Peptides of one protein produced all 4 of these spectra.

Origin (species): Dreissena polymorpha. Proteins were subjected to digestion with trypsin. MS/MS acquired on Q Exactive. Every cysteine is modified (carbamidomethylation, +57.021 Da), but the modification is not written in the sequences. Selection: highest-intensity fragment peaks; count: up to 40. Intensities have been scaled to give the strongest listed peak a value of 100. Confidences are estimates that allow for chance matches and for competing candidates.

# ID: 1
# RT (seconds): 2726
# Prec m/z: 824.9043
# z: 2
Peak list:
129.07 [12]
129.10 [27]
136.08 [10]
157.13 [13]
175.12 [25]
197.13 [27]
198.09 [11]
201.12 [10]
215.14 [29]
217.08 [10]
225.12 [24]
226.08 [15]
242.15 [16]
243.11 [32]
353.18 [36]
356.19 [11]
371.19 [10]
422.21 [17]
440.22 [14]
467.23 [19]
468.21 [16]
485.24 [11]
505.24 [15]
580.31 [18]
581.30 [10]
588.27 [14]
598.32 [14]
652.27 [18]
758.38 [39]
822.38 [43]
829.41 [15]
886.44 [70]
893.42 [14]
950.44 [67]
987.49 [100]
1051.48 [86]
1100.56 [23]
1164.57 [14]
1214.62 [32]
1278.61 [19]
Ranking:
#1 ELQNLTGAGIM[Oxidation]NSER - firm
Marked peaks:
175.12 → y1
505.24 → y4
652.27 → y5
822.38 → y7
893.42 → y8
950.44 → y9
1051.48 → y10
1164.57 → y11
1278.61 → y12
371.19 → b3
485.24 → b4
598.32 → b5
588.27 → y5-CH4SO
758.38 → y7-CH4SO
886.44 → y9-CH4SO
987.49 → y10-CH4SO
1214.62 → y12-CH4SO
225.12 → b2-H2O
353.18 → b3-H2O
467.23 → b4-H2O
468.21 → b4-NH3
580.31 → b5-H2O
215.14 → a2
129.07 → int(GA)
217.08 → int(SE)
242.15 → int(LQ)
243.11 → int(QN)
356.19 → int(LQN)

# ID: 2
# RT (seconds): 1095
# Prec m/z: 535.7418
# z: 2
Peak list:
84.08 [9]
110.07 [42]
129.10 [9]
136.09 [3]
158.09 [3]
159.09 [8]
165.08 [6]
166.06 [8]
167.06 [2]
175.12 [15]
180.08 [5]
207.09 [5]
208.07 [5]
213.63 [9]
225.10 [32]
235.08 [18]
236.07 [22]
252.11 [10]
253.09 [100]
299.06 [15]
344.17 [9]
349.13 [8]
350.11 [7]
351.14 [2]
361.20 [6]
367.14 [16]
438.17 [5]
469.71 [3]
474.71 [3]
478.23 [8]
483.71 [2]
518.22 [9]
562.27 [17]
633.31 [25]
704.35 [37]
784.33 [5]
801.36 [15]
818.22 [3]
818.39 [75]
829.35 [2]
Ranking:
#1 DHNAASNWR - firm
Marked peaks:
175.12 → y1
361.20 → y2
562.27 → y4
633.31 → y5
704.35 → y6
818.39 → y7
478.23 → y8++
253.09 → b2
367.14 → b3
438.17 → b4
158.09 → y1-NH3
344.17 → y2-NH3
801.36 → y7-NH3
469.71 → y8-NH3++
235.08 → b2-H2O
349.13 → b3-H2O
350.11 → b3-NH3
225.10 → a2
252.11 → int(HN)
110.07 → imm H
159.09 → imm W

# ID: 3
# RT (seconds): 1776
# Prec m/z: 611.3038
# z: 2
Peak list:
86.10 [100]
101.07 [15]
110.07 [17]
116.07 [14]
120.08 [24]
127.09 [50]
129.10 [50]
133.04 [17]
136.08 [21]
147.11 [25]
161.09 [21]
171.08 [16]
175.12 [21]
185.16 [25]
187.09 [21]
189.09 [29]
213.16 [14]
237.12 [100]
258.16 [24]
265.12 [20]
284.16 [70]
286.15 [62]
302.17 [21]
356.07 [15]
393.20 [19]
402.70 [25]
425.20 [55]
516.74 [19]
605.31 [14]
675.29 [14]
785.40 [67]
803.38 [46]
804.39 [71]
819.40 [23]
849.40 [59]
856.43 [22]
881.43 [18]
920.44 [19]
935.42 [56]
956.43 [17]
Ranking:
#1 STIAPM[Oxidation]VQCAK - firm
Marked peaks:
147.11 → y1
605.31 → y5
849.40 → y7
425.20 → y7++
920.44 → y8
189.09 → b2
302.17 → b3
129.10 → y1-H2O
785.40 → y7-CH4SO
393.20 → y7-CH4SO++
856.43 → y8-CH4SO
171.08 → b2-H2O
284.16 → b3-H2O
161.09 → a2
86.10 → imm L/I
101.07 → imm Q
133.04 → imm C(cam)

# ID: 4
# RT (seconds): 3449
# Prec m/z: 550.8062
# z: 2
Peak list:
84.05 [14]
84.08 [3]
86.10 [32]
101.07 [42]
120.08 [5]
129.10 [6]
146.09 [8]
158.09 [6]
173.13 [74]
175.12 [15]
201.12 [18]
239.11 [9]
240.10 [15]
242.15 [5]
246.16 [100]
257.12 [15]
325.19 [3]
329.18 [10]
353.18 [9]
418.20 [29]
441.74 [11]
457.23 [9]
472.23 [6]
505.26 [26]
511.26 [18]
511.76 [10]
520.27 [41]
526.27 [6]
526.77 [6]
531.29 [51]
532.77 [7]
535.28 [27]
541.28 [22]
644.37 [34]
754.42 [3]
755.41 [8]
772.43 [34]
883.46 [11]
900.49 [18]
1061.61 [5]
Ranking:
#1 SLQQILGDAR - firm
Marked peaks:
175.12 → y1
246.16 → y2
418.20 → y4
531.29 → y5
644.37 → y6
772.43 → y7
900.49 → y8
201.12 → b2
329.18 → b3
158.09 → y1-NH3
754.42 → y7-H2O
755.41 → y7-NH3
883.46 → y8-NH3
441.74 → y8-H2O++
173.13 → a2
242.15 → int(LQ)
257.12 → int(QQ)
84.05 → imm Q-NH3
86.10 → imm L/I
101.07 → imm Q

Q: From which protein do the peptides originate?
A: Vinculin (DPMN_012852, A0A9D4N7T8).

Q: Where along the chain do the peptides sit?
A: SLQQILGDAR (277-286), ELQNLTGAGIMNSER (342-356), STIAPMVQCAK (666-676), DHNAASNWR (684-692).

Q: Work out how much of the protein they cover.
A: In residues: 45 of 1009, or 4%.